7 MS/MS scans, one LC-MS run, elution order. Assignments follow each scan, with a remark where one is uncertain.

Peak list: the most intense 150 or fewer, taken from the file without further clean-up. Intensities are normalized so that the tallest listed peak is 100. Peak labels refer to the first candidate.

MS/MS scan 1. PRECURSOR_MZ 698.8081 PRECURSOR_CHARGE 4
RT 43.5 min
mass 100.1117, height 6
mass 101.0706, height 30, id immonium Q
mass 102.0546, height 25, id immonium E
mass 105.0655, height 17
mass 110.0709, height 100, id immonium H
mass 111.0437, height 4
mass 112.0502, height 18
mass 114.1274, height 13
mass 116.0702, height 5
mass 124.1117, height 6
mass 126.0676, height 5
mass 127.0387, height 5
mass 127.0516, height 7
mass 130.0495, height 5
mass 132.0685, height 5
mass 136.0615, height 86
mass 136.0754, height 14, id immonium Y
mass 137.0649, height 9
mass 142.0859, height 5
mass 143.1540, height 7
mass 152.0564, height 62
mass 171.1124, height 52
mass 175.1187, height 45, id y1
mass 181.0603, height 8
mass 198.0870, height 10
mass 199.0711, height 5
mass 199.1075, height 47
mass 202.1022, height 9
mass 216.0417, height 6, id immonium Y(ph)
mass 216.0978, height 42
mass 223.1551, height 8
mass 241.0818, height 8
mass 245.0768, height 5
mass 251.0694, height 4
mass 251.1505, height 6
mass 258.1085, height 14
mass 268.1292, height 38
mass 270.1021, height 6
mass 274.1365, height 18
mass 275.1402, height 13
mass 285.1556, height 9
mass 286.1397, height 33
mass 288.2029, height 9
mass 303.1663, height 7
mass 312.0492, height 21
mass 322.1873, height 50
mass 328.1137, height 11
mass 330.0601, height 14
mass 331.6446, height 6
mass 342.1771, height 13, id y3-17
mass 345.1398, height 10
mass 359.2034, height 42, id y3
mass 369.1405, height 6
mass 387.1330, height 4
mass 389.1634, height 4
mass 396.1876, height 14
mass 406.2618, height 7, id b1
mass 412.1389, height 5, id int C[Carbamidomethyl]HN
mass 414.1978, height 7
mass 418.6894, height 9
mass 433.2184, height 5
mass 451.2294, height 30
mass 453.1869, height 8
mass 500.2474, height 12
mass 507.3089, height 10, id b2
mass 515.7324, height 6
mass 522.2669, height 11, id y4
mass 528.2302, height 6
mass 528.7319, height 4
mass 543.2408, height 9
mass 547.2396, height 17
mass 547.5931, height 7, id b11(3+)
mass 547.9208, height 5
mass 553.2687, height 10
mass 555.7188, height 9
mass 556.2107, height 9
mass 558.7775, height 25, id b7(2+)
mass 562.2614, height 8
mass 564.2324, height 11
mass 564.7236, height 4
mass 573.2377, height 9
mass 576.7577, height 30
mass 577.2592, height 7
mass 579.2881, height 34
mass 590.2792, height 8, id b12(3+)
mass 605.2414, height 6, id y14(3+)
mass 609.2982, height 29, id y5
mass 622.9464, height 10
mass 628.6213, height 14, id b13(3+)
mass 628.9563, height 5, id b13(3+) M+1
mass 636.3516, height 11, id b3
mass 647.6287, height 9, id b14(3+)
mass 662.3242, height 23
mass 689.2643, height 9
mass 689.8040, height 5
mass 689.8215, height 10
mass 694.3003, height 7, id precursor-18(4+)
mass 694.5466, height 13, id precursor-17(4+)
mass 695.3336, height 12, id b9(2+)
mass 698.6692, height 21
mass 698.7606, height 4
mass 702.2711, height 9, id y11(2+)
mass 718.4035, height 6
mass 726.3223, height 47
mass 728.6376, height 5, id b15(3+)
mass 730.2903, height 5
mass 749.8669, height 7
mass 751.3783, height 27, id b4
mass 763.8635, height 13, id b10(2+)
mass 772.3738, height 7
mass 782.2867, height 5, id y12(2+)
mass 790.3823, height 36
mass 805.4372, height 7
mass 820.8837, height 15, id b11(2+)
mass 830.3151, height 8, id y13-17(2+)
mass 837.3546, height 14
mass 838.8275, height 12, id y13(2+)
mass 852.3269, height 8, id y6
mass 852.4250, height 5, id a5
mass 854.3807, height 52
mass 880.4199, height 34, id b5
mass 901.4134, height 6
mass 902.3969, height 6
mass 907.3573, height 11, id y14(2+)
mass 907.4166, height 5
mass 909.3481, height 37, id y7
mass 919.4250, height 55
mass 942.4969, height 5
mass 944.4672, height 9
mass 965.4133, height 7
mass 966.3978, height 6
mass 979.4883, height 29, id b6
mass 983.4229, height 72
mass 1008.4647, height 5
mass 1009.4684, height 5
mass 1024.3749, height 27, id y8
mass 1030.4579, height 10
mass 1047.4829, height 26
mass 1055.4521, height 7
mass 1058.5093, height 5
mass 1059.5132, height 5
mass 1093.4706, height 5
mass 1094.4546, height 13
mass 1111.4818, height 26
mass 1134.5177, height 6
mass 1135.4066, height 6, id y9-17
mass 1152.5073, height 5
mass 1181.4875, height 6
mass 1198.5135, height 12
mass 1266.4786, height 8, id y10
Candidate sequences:
1. [TMTpro]-TTEDEVHIC[Carbamidomethyl]HNQDGY[Phospho]SYPSR	medium, 80%
2. [TMTpro]-TTEDEVHIC[Carbamidomethyl]HNQDGYSY[Phospho]PSR	very low, 10%
These differ only in where the modification sits.

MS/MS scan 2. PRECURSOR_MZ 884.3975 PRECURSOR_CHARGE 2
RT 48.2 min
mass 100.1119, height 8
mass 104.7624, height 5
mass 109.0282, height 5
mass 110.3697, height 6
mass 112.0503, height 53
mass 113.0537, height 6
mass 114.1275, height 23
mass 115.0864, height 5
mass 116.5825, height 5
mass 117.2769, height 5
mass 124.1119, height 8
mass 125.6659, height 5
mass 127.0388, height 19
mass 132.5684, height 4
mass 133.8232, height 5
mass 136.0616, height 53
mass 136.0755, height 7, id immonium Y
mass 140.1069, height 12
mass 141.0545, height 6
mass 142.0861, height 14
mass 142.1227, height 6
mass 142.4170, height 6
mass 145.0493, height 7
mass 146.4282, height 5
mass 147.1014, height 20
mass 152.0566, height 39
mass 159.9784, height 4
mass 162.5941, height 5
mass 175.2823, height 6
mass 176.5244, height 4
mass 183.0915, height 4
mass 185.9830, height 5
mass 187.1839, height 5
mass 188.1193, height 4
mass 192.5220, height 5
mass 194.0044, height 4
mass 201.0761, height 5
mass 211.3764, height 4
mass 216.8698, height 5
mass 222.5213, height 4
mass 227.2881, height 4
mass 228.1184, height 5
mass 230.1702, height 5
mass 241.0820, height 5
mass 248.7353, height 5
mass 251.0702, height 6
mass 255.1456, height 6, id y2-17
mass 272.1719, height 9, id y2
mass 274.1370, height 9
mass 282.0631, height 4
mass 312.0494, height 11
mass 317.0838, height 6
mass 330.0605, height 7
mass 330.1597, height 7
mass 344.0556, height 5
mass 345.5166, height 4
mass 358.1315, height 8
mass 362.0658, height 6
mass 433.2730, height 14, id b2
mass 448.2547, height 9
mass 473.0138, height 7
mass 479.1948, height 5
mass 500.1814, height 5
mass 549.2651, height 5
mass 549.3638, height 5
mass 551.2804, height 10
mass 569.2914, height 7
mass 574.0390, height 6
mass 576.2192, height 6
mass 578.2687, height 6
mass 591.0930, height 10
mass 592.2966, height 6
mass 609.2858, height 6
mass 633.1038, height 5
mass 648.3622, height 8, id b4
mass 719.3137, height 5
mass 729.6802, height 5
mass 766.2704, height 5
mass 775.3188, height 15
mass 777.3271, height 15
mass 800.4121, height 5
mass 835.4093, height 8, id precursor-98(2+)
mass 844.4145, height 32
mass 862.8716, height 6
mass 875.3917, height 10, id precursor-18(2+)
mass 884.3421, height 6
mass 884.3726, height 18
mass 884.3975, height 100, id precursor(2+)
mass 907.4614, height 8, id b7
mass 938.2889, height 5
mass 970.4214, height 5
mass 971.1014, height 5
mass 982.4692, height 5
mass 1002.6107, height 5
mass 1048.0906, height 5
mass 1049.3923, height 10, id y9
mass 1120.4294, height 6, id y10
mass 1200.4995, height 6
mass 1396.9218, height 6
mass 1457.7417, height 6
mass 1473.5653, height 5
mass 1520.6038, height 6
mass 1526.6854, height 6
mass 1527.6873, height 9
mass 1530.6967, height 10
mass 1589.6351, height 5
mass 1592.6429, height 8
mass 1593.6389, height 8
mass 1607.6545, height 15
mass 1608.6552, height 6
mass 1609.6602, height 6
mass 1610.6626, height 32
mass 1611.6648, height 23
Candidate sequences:
1. [TMTpro]-GASQAGMTGY[Phospho]GMPR	fairly high, 90%

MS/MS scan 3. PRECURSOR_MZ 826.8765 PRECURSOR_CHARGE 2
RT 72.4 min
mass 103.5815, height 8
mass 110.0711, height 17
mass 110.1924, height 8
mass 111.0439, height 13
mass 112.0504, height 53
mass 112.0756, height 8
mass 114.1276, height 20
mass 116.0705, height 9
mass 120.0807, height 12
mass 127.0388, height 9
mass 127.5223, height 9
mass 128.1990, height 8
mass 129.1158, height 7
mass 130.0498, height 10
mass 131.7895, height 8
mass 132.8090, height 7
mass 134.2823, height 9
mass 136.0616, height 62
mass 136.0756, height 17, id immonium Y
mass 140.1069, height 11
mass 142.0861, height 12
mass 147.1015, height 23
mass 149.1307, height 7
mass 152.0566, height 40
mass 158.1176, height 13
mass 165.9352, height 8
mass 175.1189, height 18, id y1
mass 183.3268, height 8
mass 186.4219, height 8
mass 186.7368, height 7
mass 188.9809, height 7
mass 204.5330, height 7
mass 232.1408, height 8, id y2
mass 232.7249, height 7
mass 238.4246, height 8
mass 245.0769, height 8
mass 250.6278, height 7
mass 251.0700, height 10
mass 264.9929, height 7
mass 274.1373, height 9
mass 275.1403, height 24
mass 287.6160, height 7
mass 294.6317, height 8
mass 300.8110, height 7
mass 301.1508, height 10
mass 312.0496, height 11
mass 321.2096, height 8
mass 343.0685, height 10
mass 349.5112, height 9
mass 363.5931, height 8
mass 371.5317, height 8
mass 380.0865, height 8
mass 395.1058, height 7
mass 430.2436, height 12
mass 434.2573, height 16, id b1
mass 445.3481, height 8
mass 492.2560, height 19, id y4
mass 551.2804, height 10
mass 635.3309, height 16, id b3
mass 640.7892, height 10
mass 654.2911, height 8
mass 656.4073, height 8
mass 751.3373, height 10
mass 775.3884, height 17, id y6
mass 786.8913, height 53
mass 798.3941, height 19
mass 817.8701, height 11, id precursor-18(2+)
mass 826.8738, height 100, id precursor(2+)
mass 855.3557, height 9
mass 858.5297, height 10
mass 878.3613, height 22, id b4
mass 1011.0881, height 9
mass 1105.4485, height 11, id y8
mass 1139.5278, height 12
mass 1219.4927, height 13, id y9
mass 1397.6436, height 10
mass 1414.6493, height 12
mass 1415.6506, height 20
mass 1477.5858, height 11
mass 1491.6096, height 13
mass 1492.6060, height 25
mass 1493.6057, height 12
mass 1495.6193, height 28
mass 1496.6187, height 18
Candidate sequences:
1. [TMTpro]-ENSY[Phospho]PWPYGR	high, 99%

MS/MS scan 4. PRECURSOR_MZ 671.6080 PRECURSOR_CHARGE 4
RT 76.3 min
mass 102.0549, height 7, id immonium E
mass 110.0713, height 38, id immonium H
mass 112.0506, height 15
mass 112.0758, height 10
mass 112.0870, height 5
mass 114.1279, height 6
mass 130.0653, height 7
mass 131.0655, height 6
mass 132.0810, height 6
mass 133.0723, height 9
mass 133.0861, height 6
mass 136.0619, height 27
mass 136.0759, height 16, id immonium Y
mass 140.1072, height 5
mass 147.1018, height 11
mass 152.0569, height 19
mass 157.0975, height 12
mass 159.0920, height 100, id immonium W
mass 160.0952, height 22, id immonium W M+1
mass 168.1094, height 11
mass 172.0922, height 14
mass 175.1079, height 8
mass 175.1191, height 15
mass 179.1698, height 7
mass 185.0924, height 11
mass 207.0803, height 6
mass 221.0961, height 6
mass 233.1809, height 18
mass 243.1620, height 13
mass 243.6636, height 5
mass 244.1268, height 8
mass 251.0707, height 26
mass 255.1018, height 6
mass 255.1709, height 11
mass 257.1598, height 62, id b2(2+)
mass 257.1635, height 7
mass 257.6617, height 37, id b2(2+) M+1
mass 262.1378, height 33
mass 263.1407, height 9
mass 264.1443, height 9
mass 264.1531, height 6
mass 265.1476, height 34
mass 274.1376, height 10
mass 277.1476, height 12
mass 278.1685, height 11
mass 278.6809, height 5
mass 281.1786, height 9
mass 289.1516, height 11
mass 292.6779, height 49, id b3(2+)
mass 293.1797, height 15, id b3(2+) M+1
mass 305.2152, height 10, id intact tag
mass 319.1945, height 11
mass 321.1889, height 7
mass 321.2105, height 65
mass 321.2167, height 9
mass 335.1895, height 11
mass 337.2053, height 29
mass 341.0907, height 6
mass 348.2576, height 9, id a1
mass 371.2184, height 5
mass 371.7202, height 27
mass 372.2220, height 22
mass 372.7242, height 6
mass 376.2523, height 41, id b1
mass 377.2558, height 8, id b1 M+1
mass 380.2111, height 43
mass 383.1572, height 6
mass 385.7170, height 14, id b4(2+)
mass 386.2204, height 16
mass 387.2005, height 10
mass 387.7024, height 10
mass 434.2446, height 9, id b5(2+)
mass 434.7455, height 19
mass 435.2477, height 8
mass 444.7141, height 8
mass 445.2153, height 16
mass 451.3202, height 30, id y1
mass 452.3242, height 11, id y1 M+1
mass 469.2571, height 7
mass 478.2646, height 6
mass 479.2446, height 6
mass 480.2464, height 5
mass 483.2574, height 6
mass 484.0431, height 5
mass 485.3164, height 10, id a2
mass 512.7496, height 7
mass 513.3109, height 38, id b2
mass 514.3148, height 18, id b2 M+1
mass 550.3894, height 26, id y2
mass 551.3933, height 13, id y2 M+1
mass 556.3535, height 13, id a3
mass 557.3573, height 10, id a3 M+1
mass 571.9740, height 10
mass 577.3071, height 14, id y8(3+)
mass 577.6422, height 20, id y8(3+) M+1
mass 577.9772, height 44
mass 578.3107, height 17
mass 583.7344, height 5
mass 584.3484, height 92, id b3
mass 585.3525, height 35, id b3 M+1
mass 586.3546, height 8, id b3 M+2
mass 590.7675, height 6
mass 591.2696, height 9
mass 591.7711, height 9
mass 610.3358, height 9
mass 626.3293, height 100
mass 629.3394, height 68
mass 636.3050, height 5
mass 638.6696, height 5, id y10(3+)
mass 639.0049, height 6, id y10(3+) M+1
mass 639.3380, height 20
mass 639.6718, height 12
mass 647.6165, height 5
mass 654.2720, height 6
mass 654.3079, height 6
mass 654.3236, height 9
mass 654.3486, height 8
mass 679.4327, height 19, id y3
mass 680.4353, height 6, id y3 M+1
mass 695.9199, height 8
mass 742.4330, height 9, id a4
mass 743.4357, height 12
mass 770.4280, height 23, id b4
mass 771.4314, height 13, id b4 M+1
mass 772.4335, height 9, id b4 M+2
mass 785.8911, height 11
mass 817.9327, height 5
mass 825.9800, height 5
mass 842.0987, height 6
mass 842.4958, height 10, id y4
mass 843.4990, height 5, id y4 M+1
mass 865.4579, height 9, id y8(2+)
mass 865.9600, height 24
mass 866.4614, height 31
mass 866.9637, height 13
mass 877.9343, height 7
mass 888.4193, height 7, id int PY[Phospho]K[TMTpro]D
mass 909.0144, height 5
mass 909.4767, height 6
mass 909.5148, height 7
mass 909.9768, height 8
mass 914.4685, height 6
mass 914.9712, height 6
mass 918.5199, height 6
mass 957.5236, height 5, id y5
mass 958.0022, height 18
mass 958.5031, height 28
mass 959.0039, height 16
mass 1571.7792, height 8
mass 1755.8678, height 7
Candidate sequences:
1. [TMTpro]-AHAWPSPY[Phospho]K[TMTpro]DYEVK[TMTpro]	fairly high, 90%
2. [TMTpro]-AHAWPSPYK[TMTpro]DY[Phospho]EVK[TMTpro]	very low, 5%
These differ only in where the modification sits.

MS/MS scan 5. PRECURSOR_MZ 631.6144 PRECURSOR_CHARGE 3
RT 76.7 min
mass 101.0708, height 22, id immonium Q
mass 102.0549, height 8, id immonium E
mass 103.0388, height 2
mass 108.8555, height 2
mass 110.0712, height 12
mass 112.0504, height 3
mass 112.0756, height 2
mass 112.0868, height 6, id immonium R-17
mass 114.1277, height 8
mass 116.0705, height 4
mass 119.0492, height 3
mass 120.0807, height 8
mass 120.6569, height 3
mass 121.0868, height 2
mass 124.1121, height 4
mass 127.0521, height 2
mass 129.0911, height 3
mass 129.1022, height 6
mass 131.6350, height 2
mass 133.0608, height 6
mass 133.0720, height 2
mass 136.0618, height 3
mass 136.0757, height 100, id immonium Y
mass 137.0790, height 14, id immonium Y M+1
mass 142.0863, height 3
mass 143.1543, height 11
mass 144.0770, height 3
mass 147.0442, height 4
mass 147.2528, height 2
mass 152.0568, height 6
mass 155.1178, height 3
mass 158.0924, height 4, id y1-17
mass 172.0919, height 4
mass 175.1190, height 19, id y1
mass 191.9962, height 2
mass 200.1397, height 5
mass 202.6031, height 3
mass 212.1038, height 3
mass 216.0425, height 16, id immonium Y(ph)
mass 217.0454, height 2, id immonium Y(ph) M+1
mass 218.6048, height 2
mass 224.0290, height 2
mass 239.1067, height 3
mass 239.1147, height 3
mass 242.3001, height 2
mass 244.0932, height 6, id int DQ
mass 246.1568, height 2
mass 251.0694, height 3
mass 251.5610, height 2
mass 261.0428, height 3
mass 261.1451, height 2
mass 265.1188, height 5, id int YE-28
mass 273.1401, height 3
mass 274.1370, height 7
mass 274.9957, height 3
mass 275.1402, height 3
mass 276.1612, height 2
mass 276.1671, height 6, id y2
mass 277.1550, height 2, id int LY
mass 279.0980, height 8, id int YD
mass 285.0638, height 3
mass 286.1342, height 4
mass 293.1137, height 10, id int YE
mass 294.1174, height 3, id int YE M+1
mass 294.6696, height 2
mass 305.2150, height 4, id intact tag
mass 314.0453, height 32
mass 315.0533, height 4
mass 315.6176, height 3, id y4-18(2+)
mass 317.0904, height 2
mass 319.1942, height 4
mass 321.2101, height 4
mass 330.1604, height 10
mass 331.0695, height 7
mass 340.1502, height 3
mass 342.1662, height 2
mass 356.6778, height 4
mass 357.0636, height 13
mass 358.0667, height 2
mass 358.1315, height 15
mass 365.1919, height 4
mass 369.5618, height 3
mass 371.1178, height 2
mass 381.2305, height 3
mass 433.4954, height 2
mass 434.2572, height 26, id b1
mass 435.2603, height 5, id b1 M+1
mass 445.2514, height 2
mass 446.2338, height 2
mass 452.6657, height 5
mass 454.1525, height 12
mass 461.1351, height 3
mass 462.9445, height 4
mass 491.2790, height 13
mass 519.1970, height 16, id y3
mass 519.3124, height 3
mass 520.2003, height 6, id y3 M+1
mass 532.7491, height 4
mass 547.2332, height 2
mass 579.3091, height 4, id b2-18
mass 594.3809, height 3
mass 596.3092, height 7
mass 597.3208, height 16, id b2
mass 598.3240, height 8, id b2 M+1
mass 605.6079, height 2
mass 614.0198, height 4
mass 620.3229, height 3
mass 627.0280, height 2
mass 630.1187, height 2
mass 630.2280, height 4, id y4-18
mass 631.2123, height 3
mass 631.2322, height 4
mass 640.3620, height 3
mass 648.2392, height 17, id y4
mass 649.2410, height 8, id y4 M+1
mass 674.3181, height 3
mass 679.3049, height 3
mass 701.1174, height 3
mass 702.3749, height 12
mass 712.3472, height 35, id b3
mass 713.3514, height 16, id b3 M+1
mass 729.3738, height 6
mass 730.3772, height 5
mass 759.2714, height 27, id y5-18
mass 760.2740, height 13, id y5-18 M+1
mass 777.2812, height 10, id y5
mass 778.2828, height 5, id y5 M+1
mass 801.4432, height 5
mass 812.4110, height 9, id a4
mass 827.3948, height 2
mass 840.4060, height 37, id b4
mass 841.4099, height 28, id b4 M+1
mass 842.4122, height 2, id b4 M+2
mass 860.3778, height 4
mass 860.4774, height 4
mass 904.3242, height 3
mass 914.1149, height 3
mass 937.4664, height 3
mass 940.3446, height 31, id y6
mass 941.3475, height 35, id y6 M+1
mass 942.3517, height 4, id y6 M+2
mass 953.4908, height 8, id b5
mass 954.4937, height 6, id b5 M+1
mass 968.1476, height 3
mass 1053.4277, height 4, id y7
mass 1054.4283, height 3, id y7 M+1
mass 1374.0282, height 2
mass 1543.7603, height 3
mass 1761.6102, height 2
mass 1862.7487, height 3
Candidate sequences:
1. [TMTpro]-EYDQLYEEY[Phospho]TR	high, 99%

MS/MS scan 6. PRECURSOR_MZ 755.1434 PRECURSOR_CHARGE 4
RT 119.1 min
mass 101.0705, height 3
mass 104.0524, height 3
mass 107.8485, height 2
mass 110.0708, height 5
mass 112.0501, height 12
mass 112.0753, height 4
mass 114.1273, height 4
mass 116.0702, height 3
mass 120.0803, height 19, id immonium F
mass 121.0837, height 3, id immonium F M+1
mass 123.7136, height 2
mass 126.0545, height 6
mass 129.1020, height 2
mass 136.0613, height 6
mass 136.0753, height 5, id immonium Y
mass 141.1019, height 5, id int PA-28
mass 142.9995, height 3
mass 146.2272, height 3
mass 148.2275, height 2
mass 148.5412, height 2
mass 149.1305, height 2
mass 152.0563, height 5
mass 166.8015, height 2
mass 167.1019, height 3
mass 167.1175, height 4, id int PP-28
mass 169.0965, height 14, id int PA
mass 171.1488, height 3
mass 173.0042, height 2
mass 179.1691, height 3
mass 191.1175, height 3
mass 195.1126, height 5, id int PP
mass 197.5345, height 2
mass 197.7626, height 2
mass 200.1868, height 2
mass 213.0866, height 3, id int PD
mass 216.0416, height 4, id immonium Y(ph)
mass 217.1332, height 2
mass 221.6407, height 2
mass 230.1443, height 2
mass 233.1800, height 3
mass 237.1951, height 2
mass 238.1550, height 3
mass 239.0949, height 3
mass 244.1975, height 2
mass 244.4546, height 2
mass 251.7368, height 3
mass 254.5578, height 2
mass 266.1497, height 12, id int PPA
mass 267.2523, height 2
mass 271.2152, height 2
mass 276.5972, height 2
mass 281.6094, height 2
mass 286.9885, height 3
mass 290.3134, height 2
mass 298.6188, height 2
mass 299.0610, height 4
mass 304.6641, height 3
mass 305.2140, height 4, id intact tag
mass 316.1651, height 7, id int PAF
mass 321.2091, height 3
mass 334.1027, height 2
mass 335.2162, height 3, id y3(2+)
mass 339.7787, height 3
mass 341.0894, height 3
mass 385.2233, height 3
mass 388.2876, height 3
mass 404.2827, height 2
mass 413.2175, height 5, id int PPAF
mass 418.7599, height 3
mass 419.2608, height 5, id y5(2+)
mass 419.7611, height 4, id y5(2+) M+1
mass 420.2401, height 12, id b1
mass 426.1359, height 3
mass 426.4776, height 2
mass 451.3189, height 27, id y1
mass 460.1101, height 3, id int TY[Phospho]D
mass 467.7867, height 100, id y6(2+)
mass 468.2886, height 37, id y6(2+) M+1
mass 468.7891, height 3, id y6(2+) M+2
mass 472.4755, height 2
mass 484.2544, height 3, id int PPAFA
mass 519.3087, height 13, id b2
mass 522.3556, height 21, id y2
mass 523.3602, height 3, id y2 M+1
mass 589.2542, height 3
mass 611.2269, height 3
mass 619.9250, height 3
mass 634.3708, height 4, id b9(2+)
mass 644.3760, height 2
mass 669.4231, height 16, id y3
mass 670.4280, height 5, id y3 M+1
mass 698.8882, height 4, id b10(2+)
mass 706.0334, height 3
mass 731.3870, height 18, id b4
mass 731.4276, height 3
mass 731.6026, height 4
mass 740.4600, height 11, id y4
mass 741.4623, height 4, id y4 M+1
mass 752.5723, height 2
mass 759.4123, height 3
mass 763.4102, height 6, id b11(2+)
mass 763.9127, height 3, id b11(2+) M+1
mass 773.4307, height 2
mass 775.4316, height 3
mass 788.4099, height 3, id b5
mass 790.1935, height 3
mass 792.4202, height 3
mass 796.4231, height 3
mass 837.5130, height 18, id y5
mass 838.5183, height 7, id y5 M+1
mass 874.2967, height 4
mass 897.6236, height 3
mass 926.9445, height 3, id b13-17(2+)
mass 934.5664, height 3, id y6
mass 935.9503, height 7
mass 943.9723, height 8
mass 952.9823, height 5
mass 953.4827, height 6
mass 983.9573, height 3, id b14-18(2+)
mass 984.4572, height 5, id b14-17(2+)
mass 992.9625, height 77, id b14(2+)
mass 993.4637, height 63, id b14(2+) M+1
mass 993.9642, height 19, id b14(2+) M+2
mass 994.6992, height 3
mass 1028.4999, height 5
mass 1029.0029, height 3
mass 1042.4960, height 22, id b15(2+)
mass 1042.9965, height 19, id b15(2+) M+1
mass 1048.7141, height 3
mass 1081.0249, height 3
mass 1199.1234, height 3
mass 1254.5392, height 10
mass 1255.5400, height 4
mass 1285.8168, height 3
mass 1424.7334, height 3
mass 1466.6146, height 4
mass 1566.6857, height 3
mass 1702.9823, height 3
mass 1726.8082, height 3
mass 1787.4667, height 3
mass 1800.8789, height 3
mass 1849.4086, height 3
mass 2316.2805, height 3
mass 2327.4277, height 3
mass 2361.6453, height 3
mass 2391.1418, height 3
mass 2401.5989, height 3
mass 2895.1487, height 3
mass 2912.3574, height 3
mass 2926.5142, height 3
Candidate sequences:
1. [TMTpro]-DVPDGPLLREETY[Phospho]DVPPAFAK[TMTpro]	medium, 75%
2. [TMTpro]-DVPDGPLLREET[Phospho]YDVPPAFAK[TMTpro]	very low, 20%
These differ only in where the modification sits.

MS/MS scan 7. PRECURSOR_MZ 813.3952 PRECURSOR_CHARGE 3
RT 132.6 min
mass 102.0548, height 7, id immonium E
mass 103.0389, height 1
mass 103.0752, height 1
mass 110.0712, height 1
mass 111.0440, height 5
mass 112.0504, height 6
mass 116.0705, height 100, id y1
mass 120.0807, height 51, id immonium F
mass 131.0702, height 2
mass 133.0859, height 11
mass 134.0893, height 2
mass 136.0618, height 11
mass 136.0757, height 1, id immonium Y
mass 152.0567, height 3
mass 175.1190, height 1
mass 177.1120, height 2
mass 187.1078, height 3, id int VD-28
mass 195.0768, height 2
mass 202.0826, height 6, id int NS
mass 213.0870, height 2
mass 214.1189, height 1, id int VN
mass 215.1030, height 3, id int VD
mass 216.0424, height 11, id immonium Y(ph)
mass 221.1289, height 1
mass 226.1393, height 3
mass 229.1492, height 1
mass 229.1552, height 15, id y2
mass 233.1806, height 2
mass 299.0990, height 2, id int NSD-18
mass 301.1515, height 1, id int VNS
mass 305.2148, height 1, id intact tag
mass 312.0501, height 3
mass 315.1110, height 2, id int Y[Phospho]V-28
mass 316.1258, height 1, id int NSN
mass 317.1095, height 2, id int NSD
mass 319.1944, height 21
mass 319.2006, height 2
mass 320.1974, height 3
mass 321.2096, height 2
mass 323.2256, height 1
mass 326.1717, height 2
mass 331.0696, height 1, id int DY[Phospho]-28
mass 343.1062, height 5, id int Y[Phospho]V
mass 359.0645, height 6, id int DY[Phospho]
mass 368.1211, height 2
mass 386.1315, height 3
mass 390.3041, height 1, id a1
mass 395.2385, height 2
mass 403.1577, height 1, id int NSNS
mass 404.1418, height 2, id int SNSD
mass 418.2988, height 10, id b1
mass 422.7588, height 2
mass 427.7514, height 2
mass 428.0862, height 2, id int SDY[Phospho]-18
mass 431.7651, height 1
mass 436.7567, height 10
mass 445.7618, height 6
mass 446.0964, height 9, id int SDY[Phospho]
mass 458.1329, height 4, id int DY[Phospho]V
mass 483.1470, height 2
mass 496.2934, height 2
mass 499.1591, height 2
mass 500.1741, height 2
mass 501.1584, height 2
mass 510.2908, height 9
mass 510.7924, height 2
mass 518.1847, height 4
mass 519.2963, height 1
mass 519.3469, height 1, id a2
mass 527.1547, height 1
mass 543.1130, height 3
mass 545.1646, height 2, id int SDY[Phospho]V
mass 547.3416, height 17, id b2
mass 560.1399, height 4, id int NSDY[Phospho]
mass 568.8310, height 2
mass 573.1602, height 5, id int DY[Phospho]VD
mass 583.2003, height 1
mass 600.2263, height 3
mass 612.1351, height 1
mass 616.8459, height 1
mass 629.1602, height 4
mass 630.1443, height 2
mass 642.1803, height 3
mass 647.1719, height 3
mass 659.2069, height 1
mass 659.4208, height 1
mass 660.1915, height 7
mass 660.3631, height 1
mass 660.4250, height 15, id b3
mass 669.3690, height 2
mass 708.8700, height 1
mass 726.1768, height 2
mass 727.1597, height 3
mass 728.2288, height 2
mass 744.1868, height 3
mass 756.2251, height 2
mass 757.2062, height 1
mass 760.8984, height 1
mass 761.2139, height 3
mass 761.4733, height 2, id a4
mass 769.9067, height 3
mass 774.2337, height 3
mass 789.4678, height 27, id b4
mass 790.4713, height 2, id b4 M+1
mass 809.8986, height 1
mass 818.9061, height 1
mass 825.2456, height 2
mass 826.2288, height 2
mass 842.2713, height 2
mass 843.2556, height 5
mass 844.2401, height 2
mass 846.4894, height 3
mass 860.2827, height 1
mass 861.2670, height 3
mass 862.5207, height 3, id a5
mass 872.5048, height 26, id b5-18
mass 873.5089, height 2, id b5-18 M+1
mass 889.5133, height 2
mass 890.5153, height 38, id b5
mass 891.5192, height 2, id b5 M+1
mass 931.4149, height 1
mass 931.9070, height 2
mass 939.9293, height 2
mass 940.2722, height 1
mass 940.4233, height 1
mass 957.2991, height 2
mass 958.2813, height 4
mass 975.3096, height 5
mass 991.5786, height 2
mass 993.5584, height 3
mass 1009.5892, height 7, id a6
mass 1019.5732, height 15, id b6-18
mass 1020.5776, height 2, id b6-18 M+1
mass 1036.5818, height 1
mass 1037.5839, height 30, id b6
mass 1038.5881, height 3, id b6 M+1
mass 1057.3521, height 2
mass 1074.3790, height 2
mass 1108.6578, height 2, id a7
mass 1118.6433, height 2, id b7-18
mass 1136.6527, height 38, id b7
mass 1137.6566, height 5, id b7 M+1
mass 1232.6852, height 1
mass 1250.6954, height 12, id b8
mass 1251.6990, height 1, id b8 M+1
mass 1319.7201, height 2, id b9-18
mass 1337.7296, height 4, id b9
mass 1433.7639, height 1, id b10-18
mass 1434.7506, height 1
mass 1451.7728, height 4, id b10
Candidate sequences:
1. [TMTpro]-LELETFVNSNSDY[Phospho]VDVLP	high, 98%

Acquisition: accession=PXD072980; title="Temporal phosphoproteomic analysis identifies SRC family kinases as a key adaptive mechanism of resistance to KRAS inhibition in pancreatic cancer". The sample originates from Homo sapiens. Sample conditions: material: pancreatic cancer cells. Proteins were digested with trypsin. Instrument: Orbitrap Exploris 480, HCD.